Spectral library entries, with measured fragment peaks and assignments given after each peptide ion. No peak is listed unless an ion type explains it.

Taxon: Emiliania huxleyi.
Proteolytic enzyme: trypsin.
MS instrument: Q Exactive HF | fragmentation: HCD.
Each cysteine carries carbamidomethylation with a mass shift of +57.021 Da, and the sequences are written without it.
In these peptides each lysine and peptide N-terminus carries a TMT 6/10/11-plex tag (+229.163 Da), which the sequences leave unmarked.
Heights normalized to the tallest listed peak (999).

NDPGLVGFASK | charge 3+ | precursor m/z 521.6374
120.0812 (999) = imm F,
155.0818 (11) = PG internal,
157.0974 (21) = VG internal,
159.0766 (11) = AS internal,
177.1025 (283) = GF-CO internal,
191.1182 (72) = FA-CO internal,
205.0976 (82) = GF internal,
219.1131 (26) = FA internal,
230.1705 (368) = tag ion,
270.1793 (19) = GLV internal,
344.2134 (73) = b1,
376.2762 (297) = y1,
441.2302 (23) = b2-H2O,
445.2985 (28) = y2-H2O,
459.2404 (446) = b2,
463.3082 (498) = y2,
516.3347 (39) = y3-H2O,
534.3453 (290) = y3,
556.2938 (11) = b3,
585.3204 (27) = a4,
595.3046 (16) = b4-H2O,
613.3149 (393) = b4,
681.4143 (29) = y4,
698.4042 (140) = a5,
726.3989 (221) = b5,
738.4347 (62) = y5,
825.4680 (24) = b6,
882.4902 (78) = b7
P(correct): 0.99

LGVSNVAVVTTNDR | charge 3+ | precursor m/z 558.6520
158.0926 (54) = y1-NH3,
175.1192 (221) = y1,
230.1704 (999) = tag ion,
315.2596 (146) = a1,
343.2545 (232) = b1,
400.2760 (115) = b2,
499.3442 (81) = b3,
505.2368 (31) = y4,
568.3660 (31) = b4-H2O,
586.3760 (40) = b4,
606.2850 (59) = y5,
682.4096 (25) = b5-H2O,
700.4194 (228) = b5,
705.3525 (52) = y6,
799.4874 (31) = b6,
870.5244 (29) = b7
P(correct): 0.99

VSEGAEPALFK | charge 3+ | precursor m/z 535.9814
102.0555 (157) = imm E,
120.0811 (232) = imm F,
141.1024 (625) = PA-CO internal,
169.0973 (689) = PA internal,
201.0872 (30) = AE internal,
209.0922 (28) = EP-H2O internal,
227.1029 (61) = EP internal,
230.1704 (911) = tag ion,
282.1814 (109) = PAL internal,
301.2439 (128) = a1,
329.2387 (251) = b1,
359.2492 (34) = y1-NH3,
376.2758 (921) = y1,
398.2604 (23) = b2-H2O,
416.2707 (96) = b2,
517.3188 (42) = a3,
523.3444 (999) = y2,
527.3023 (24) = b3-H2O,
545.3134 (184) = b3,
574.3413 (24) = a4,
584.3246 (27) = b4-H2O,
602.3348 (485) = b4,
636.4285 (334) = y3,
645.3773 (115) = a5,
655.3606 (23) = b5-H2O,
673.3720 (298) = b5,
707.4662 (122) = y4,
774.4200 (76) = a6,
784.4037 (27) = b6-H2O,
802.4145 (364) = b6,
804.5170 (52) = y5,
942.5084 (33) = a8,
970.5026 (51) = b8
P(correct): 0.99